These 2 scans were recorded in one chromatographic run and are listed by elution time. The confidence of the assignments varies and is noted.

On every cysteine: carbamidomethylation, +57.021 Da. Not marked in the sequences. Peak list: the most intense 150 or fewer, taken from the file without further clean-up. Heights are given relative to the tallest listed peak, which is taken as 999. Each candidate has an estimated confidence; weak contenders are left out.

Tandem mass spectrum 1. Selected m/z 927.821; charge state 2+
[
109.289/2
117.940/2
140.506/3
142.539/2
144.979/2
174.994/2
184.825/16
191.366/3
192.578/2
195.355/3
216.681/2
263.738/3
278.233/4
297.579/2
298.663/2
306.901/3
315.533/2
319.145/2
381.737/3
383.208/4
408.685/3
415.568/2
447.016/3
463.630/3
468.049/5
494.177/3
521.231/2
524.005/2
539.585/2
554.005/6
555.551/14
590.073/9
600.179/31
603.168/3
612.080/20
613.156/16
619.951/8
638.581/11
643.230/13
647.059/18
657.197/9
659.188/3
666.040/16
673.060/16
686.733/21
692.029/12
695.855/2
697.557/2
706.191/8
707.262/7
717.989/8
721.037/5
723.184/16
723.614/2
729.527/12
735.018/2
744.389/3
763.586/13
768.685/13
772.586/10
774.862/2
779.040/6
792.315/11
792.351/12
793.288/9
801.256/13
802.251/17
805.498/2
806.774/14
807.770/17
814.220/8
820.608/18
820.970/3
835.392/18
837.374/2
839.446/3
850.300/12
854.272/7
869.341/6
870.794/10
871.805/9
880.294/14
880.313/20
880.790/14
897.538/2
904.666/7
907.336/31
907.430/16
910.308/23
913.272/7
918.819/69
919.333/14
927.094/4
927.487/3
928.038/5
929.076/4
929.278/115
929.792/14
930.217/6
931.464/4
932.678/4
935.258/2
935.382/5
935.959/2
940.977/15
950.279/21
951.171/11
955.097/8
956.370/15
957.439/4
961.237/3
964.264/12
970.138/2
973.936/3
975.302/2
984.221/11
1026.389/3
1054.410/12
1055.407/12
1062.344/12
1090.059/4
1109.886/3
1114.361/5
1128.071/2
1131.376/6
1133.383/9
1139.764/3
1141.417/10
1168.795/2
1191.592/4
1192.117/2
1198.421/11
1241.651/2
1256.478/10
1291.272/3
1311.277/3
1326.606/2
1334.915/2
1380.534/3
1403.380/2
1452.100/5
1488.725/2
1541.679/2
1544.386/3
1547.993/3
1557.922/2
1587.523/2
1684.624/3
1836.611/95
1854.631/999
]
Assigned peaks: 1854.631 [prec], 918.819 [prec-H2O^2], 600.179 [b5], 880.313 [y8], 806.774 [y16^2], 801.256 [b8], 1062.344 [b11], 1198.421 [y12], 1141.417 [y11], 870.794 [y17^2], 793.288 [y7], 657.197 [b6], 1131.376 [b12-H2O], 975.302 [b10]
Best candidate: NQGGY(ph)GGSSSSSSY(ph)GSGR - 60%; else NQGGY(ph)GGSSSSSSYGS(ph)GR - 10%; else NQGGY(ph)GGSSSSSS(ph)YGSGR - 10%; else NQGGY(ph)GGSSSSS(ph)SYGSGR - 5%

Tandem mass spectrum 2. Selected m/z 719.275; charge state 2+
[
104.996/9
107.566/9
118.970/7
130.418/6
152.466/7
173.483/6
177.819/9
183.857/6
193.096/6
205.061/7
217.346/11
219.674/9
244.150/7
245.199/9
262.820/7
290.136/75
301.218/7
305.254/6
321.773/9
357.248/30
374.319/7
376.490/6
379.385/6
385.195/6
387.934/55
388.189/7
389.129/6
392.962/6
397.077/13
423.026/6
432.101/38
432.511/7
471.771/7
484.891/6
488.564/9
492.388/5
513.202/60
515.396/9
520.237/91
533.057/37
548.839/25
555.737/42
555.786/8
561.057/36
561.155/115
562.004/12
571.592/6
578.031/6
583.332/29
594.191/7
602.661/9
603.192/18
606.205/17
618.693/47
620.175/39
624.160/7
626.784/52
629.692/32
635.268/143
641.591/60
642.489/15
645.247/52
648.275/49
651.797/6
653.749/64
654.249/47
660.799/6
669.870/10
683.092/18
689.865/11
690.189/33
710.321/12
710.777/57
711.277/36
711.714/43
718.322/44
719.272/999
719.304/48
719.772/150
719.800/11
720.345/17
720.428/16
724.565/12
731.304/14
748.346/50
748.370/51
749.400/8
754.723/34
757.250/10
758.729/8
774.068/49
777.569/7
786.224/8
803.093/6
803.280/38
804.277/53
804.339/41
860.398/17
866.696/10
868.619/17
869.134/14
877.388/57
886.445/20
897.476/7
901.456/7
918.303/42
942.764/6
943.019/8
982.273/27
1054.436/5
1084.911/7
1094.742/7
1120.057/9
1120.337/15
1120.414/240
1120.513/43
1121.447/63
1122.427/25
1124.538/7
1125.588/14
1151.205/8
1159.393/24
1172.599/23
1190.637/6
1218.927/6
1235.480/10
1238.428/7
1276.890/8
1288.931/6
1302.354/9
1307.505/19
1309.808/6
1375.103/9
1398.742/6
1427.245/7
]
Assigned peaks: 719.272 [prec^2], 1120.414 [y8], 719.772 [prec^2 isotope], 635.268 [y5], 561.155 [b3], 520.237 [y4], 290.136 [a2], 653.749 [y9^2], 877.388 [y7], 645.247 [y9-NH3^2], 748.346 [y6], 654.249 [y9^2 isotope], 918.303 [b6], 803.280 [b5], 690.189 [b4]
Best candidate: MWY(ph)ELDEESR - 99%
Formula: C59H85N14O24PS
Monoisotopic mass: 1436.5319 Da
Share of listed intensity explained: 51%
Protein's organism: Homo sapiens
Residues the ladder does not order: E7-R10

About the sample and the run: The sample comes from Homo sapiens. Experimental condition: strain: HEK293T; material: cell lysate; extract: TiO2 phosphopeptide enrichment. For digestion, trypsin was used.